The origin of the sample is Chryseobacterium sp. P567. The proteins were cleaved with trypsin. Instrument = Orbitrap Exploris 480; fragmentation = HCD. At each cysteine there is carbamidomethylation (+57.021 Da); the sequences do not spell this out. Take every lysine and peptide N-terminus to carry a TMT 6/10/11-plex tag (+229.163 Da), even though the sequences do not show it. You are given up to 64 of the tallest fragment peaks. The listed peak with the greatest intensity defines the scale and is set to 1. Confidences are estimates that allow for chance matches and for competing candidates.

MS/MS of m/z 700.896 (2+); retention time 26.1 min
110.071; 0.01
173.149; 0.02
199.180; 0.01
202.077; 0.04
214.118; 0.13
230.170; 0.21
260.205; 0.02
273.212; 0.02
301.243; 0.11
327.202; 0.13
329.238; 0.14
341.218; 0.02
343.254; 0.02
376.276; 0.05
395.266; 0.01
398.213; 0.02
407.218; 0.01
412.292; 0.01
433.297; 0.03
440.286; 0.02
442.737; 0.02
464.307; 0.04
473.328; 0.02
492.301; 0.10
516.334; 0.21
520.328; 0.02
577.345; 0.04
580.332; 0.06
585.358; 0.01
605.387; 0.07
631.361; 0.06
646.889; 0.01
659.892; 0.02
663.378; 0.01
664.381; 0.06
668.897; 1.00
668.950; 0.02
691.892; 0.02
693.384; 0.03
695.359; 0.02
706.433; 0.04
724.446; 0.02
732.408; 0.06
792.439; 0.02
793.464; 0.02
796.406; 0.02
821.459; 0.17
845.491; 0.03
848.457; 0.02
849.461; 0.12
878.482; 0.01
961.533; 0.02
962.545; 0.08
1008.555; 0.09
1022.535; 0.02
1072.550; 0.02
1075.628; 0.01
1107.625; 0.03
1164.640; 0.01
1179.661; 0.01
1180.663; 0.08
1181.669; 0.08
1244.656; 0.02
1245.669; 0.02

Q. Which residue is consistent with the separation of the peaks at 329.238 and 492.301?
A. The residue mass of tyrosine (Y) is 163.063, which matches the gap of 163.063.

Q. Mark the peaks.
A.
376.28 y(1) +K
580.33 y(3) +GM[+15.9949]
695.36 y(4) +N[+0.9840]
796.41 y(5) +T
1072.55 y(7) +YL
329.24 b(1) +V
492.30 b(2) +Y
605.39 b(3) +L
706.43 b(4) +T
821.46 b(5) +N[+0.9840]
878.48 b(6) +G
516.33 y(3)-CH4SO
631.36 y(4)-CH4SO
732.41 y(5)-CH4SO
845.49 y(6)-CH4SO
1008.56 y(7)-CH4SO
301.24 a(1)
464.31 a(2)
793.46 a(5)
668.90 prec-CH4SO(2+)
691.89 prec-H2O(2+)
230.17 tag ion

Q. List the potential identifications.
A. {"VYLTN[+0.9840]GM[+15.9949]K": "99%"}

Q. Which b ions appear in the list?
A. b1, b2, b3, b4, b5 and b6.